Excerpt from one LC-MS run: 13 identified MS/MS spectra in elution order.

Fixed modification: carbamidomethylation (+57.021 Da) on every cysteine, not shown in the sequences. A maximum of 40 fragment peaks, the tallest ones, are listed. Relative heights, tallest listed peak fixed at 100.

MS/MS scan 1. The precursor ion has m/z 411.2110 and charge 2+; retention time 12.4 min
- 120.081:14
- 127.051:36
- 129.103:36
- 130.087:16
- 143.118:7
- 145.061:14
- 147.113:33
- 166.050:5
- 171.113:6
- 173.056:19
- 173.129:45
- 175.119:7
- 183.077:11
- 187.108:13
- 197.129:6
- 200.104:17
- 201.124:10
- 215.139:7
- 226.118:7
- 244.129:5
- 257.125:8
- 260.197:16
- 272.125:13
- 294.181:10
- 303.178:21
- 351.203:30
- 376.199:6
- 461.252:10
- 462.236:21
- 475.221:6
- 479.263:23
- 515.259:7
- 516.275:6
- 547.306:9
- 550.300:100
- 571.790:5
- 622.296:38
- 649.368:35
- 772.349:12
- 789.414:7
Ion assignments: 147.11 is y1 +K; 294.18 is y2 +F; 351.20 is y3 +G; 479.26 is y4 +Q; 550.30 is y5 +A; 649.37 is y6 +V; 173.06 is b2 +GD; 272.13 is b3 +V; 129.10 is y1-H2O; 130.09 is y1-NH3; 461.25 is y4-H2O; 462.24 is y4-NH3; 145.06 is a2; 244.13 is a3; 143.12 is int. VA-CO; 171.11 is int. VA; 200.10 is int. AQ; 257.13 is int. AQG; 120.08 is imm. F
Best candidate: GDVAQGFK (confident)
Taxon: Danio rerio

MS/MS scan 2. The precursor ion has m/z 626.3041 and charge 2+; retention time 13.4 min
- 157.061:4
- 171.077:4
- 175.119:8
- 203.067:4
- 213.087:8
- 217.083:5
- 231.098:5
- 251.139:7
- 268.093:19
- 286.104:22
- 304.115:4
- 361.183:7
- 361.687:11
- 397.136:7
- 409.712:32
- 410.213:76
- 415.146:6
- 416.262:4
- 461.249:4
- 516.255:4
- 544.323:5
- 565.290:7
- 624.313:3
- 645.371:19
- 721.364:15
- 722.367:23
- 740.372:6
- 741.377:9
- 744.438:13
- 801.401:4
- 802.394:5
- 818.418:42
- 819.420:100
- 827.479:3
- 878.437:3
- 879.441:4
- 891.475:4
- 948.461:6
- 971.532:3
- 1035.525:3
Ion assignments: 175.12 is y1 +R; 416.26 is y3 +QI; 544.32 is y4 +Q; 645.37 is y5 +T; 744.44 is y6 +V; 891.48 is y7 +M[+15.9949]; 1035.53 is y9 +GS; 217.08 is b2 +TD; 827.48 is y7-CH4SO; 971.53 is y9-CH4SO
Best candidate: TDGSM[+15.9949]VTQQIR (fairly confident)
Taxon: Danio rerio

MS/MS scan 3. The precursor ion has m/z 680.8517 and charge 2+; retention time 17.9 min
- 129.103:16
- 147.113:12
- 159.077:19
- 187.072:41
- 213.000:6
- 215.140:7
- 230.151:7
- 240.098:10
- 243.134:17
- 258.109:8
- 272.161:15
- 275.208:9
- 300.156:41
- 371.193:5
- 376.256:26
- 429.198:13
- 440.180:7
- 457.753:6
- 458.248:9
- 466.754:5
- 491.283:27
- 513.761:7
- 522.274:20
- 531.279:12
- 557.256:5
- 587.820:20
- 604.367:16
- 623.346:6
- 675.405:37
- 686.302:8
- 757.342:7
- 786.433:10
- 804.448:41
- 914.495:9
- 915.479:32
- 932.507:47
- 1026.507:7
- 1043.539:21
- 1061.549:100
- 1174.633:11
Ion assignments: 147.11 is y1 +K; 275.21 is y2 +K; 376.26 is y3 +T; 491.28 is y4 +D; 604.37 is y5 +I; 675.41 is y6 +A; 804.45 is y7 +E; 932.51 is y8 +Q; 466.75 is y8^2; 1061.55 is y9 +E; 531.28 is y9^2; 1174.63 is y10 +I; 587.82 is y10^2; 187.07 is b2 +DA; 300.16 is b3 +I; 429.20 is b4 +E; 557.26 is b5 +Q; 686.30 is b6 +E; 757.34 is b7 +A; 129.10 is y1-H2O; 786.43 is y7-H2O; 914.50 is y8-H2O; 915.48 is y8-NH3; 457.75 is y8-H2O^2; 458.25 is y8-NH3^2; 1043.54 is y9-H2O; 522.27 is y9-H2O^2; 159.08 is a2; 272.16 is a3; 215.14 is int. IE-CO; 230.15 is int. TK; 240.10 is int. EQ-H2O; 243.13 is int. IE; 258.11 is int. EQ; 371.19 is int. IEQ
Best candidate: DAIEQEAIDTKK (confident)
Taxon: Danio rerio

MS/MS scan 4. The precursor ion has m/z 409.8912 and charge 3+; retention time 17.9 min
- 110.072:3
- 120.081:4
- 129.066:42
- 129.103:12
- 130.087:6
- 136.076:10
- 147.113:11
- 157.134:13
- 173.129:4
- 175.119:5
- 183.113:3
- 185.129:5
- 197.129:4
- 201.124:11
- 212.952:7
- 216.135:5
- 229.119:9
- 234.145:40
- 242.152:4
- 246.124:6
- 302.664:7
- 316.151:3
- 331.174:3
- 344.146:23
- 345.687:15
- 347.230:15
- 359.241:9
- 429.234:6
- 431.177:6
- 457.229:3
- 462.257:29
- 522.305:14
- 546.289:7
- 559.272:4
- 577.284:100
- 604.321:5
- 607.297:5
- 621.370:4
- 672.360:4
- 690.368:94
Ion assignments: 175.12 is y1 +R; 359.24 is y3 +AI; 522.31 is y4 +Y; 621.37 is y5 +V; 607.30 is b7; 110.07 is imm. H; 136.08 is imm. Y
Best candidate: GGGHVAQVYAIR (fairly confident)
Taxon: Danio rerio

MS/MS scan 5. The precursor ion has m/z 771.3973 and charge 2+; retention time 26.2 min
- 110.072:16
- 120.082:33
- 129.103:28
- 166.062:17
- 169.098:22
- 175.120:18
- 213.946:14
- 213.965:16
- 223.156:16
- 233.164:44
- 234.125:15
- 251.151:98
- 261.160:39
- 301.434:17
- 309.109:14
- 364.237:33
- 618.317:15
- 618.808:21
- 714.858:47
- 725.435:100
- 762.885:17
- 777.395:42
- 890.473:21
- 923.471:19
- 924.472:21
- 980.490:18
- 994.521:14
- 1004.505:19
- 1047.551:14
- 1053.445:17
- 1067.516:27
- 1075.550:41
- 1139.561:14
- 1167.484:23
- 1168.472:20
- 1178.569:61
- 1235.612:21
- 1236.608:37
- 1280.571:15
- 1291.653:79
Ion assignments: 175.12 is y1 +R; 777.40 is y8; 890.47 is y9 +I; 1178.57 is y11 +CQ; 1291.65 is y12 +L; 714.86 is y13^2 +H; 251.15 is b2 +LH; 364.24 is b3 +L; 994.52 is b9; 223.16 is a2; 762.89 is prec-NH3^2; 110.07 is imm. H
Best candidate: LHLCQISAASQGTR (confident)
Taxon: Danio rerio

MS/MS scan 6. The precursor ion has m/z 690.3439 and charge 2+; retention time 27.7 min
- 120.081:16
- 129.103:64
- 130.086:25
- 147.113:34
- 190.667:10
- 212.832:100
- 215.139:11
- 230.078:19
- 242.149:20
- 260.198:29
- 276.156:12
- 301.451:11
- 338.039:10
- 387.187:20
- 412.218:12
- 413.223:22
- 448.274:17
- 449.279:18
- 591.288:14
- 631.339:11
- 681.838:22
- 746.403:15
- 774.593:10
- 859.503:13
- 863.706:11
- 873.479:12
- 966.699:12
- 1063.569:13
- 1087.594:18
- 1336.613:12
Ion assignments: 147.11 is y1 +K; 260.20 is y2 +L; 746.40 is y6; 859.50 is y7 +I; 1063.57 is y9 +GF; 230.08 is b2 +DN; 129.10 is y1-H2O; 130.09 is y1-NH3; 681.84 is prec-NH3^2; 120.08 is imm. F
Best candidate: DNSGFIDKNELK (confident)
Taxon: Danio rerio

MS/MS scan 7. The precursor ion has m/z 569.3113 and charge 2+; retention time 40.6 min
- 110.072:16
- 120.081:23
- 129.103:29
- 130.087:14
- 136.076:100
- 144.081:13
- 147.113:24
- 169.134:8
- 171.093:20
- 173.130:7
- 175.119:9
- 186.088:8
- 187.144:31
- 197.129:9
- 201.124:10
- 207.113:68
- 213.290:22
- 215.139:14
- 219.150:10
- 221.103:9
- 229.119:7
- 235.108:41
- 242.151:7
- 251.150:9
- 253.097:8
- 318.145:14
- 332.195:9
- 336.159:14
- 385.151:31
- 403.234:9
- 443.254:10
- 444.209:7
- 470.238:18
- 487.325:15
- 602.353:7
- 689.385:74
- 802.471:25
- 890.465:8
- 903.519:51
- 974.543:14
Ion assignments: 147.11 is y1 +K; 689.39 is y6; 802.47 is y7 +L; 903.52 is y8 +T; 974.54 is y9 +A; 235.11 is b2 +YA; 336.16 is b3 +T; 129.10 is y1-H2O; 130.09 is y1-NH3; 443.25 is y4-H2O; 318.15 is b3-H2O; 207.11 is a2; 187.14 is int. TL-CO; 197.13 is int. TL-H2O; 201.12 is int. VE-CO; 215.14 is int. TL; 229.12 is int. VE; 444.21 is int. EDAK; 136.08 is imm. Y
Best candidate: YATLVEDAKK (confident)
Taxon: Danio rerio

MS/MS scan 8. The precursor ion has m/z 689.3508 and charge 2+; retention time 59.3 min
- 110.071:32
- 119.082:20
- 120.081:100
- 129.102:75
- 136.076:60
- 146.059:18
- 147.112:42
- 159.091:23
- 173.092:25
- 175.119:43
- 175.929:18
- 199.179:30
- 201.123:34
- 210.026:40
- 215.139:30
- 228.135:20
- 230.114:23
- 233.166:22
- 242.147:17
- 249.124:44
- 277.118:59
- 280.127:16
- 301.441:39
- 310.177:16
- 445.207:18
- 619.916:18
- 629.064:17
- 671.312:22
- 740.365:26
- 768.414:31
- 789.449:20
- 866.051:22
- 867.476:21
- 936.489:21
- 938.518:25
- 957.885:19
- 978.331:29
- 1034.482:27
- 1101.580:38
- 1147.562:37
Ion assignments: 147.11 is y1 +K; 768.41 is y6; 867.48 is y7 +V; 938.52 is y8 +A; 1101.58 is y9 +Y; 277.12 is b2 +FE; 129.10 is y1-H2O; 249.12 is a2; 228.14 is int. AVG; 110.07 is imm. H; 120.08 is imm. F; 136.08 is imm. Y; 159.09 is imm. W
Best candidate: FEYAVGHWLQK (confident)

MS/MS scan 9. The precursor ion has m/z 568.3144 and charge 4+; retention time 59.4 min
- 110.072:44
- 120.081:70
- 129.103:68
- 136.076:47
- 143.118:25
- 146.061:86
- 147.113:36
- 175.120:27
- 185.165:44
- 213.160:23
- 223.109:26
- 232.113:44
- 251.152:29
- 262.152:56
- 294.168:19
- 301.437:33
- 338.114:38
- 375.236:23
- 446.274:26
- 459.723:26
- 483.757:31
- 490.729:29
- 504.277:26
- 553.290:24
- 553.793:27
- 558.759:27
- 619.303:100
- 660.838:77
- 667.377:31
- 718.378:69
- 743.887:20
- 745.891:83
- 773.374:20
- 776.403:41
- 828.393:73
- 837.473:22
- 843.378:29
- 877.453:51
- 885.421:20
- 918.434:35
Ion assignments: 175.12 is y1 +R; 553.29 is y10^2; 660.84 is y12^2 +SQ; 745.89 is y14^2 +GI; 667.38 is b7; 837.47 is b9 +LG; 136.08 is imm. Y; 553.79 is y10^2 M+1
Best candidate: KPGPSSILGISQLRPGTEGGYR (fairly confident)
Taxon: Danio rerio

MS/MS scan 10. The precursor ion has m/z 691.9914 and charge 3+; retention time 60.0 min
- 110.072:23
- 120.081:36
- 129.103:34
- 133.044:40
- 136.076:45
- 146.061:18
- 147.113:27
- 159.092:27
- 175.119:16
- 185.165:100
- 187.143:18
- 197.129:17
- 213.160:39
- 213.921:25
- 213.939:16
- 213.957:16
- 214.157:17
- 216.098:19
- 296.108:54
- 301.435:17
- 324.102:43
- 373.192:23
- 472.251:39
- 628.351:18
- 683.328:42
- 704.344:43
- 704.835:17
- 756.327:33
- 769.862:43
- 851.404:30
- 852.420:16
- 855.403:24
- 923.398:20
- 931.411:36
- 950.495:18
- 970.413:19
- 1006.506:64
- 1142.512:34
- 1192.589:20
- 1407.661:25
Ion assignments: 147.11 is y1 +K; 472.25 is y5; 628.35 is y6 +R; 1006.51 is y9 +SQY; 1192.59 is y10 +W; 1407.66 is y12 +TN; 704.34 is y12^2; 769.86 is y13^2 +M; 851.40 is y14^2 +Y; 931.41 is y15^2 +C; 213.16 is b2 +LV; 373.19 is b3 +C; 129.10 is y1-H2O; 185.17 is a2; 216.10 is int. TN; 296.11 is int. CY-CO; 324.10 is int. CY; 133.04 is imm. C(cam); 136.08 is imm. Y; 159.09 is imm. W
Best candidate: LVCYMTNWSQYRPGNGK (confident)
Taxon: Danio rerio

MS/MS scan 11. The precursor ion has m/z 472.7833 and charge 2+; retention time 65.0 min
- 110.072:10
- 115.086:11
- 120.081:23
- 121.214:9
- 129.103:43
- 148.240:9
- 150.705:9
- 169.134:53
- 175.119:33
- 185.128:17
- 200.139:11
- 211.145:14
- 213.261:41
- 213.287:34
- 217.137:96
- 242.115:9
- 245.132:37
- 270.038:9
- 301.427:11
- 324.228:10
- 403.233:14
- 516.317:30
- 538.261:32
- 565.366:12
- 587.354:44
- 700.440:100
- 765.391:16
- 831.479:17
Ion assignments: 175.12 is y1 +R; 403.23 is y3 +LD; 516.32 is y4 +L; 587.35 is y5 +A; 700.44 is y6 +I; 831.48 is y7 +M; 245.13 is b2 +IM; 217.14 is a2; 185.13 is int. IA
Best candidate: IMIALLDR (confident)
Taxon: Danio rerio

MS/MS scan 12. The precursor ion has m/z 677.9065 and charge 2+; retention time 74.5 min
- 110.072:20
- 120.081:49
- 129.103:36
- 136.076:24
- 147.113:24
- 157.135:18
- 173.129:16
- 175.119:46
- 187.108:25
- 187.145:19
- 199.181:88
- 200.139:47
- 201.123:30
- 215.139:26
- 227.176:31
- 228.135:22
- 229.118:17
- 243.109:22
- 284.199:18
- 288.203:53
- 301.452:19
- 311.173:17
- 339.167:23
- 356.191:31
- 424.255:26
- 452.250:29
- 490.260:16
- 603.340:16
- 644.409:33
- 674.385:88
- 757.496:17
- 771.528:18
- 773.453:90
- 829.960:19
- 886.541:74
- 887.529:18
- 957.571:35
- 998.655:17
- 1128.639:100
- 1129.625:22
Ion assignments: 175.12 is y1 +R; 288.20 is y2 +L; 490.26 is y4 +SD; 674.39 is y6 +AL; 773.45 is y7 +V; 886.54 is y8 +L; 957.57 is y9 +A; 1128.64 is y11 +GN; 227.18 is b2 +LL; 284.20 is b3 +G; 452.25 is b5-NH3; 199.18 is a2; 173.13 is int. LS-CO; 201.12 is int. LS; 229.12 is int. DL; 243.11 is int. GNA; 356.19 is int. LGNA
Best candidate: LLGNALVALSDLR (confident)
Taxon: Danio rerio

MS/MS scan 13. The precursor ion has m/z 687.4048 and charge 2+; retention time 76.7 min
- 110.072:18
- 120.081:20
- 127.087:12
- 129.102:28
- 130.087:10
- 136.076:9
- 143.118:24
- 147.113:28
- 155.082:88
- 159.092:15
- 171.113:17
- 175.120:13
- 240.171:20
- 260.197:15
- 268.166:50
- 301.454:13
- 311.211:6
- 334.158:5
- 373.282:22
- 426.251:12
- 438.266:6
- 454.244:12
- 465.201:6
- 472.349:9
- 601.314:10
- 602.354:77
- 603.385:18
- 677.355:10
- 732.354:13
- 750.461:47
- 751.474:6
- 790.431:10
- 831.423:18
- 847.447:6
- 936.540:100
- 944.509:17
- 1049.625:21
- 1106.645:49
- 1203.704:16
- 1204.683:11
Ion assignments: 147.11 is y1 +K; 260.20 is y2 +L; 373.28 is y3 +L; 472.35 is y4 +V; 603.39 is y5 +M; 750.46 is y6 +F; 936.54 is y7 +W; 1049.63 is y8 +I; 1106.65 is y9 +G; 1203.70 is y10 +P; 602.35 is y10^2; 171.11 is b2 +VA; 268.17 is b3 +P; 129.10 is y1-H2O; 130.09 is y1-NH3; 143.12 is a2; 240.17 is a3; 127.09 is int. PG-CO; 155.08 is int. PG; 334.16 is int. WF; 454.24 is int. PGIW; 601.31 is int. PGIWF; 732.35 is int. PGIWFM; 120.08 is imm. F; 159.09 is imm. W
Best candidate: VAPGIWFMVLLK (confident)
Taxon: Danio rerio

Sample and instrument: Sample species: Danio rerio. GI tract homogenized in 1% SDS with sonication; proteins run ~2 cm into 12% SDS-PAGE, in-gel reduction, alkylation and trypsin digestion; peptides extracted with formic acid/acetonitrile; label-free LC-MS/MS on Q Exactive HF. Conditions of this sample: material: gastrointestinal tract. The peptides come from proteins digested with trypsin. Run on Q Exactive HF, fragmented with HCD.